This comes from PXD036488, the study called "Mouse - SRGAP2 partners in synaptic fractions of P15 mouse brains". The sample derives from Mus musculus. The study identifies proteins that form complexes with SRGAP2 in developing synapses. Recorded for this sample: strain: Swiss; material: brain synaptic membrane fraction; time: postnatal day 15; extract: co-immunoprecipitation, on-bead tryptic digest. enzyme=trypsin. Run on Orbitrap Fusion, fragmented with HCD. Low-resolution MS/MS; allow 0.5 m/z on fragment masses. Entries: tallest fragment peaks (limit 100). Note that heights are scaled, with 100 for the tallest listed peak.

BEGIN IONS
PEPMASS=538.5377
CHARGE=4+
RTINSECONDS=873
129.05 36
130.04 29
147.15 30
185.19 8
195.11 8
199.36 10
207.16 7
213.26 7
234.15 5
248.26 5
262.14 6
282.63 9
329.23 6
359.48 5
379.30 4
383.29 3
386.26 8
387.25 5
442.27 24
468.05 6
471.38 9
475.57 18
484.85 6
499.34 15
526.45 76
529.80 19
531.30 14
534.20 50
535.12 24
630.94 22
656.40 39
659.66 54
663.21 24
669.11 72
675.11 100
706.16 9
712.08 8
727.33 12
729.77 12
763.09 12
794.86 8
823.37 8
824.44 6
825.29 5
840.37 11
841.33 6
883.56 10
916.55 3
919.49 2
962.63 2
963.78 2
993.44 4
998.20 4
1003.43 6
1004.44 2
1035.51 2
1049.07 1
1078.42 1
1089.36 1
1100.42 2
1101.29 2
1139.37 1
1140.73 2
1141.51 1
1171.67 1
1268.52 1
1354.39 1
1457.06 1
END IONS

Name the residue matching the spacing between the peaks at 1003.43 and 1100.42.
The match is proline (P): gap 96.99, residue mass 97.05.

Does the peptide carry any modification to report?
None to report.

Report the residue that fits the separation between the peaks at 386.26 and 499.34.
gap=113.08; residue=leucine or isoleucine (L/I); residue mass=113.08

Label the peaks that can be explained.
a1 or y1-H2O at 129.05 | y1 at 147.15 | y2 at 234.15 | y5^2 at 282.63 | b4 at 386.26 | b8^2 at 442.27 | a5 at 471.38 | y12^3 at 475.57 | b5 at 499.34 | b10^2 at 526.45 | precursor-H2O^4 at 534.20 | b12^2 at 656.40 | b18^3 at 669.11 | b7 at 727.33 | b13^2 at 729.77 | y7-NH3 at 823.37 | y7 at 840.37 | y7 13C at 841.33 | b8 at 883.56 | y18^2 at 998.20 | y8 at 1003.43 | y8 13C at 1004.44 | y9 at 1100.42 | y10 at 1171.67

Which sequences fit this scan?
RASALIDRPAPYFERSSSK
Estimated confidence: 99%
Other contenders: -

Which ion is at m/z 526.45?
m/z 526.45, ion b10^2, the first 10 residues (RASALIDRPA), charge 2+.

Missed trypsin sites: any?
2, located after R1 and R15.

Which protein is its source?
Band 4.1-like protein 3 (Epb41l3, Q9WV92), residues 426 to 444; it is shared, with other genes numbering 1.

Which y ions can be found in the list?
y1, y2, y5, y7, y8, y9, y10, y12 and y18.